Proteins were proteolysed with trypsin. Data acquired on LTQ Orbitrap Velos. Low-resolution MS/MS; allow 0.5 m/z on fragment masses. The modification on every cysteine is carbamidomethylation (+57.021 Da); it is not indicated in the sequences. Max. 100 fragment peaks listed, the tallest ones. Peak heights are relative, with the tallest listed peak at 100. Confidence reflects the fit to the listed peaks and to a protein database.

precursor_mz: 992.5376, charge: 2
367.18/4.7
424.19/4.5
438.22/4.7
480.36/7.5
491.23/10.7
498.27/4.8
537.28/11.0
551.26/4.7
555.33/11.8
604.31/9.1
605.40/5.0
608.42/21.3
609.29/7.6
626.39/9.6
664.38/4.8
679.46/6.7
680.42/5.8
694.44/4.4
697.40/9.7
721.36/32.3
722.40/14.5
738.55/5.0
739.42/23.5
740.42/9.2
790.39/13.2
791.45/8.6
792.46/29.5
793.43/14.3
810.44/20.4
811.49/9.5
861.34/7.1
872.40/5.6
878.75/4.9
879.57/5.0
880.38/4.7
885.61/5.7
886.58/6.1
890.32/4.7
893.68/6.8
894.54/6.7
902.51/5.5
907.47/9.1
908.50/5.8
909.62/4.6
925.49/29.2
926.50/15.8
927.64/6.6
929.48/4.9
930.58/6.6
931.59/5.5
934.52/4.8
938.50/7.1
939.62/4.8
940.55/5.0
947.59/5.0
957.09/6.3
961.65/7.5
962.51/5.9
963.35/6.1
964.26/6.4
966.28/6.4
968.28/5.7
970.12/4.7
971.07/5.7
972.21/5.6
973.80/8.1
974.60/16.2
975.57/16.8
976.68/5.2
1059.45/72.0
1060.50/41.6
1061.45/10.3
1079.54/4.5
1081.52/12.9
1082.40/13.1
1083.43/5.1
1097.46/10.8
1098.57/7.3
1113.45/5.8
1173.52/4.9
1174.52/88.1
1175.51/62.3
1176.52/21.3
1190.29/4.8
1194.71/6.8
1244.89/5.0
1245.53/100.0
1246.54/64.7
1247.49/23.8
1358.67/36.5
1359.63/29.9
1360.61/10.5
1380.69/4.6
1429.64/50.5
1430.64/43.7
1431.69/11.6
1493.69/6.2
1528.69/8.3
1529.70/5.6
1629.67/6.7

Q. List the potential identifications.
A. LQLTVAIADPTAWIAEGSK, 99%

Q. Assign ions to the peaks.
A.
y(12)	1245.53
y(11)	1174.52
y(10)	1059.45
y(12) isotope	1246.54
y(11) isotope	1175.51
y(14)	1429.64
y(14) isotope	1430.64
y(10) isotope	1060.50
y(13)	1358.67
b(7)-H2O	721.36
y(13) isotope	1359.63
b(8)-H2O	792.46
b(9)	925.49
b(7)	739.42
b(6)-H2O	608.42
b(8)	810.44
b(9) isotope	926.50
y(7)	790.39
b(5)	555.33
b(5)-H2O	537.28
y(5)	491.23
b(6)	626.39
b(8) isotope	811.49
b(7) isotope	740.42
b(9)-H2O	907.47
y(6)	604.31
y(7) isotope	791.45
y(15)	1528.69
y(8)	861.34
b(12)	1194.71
b(14)	1493.69
y(15) isotope	1529.70
b(4)-H2O	438.22
b(13)	1380.69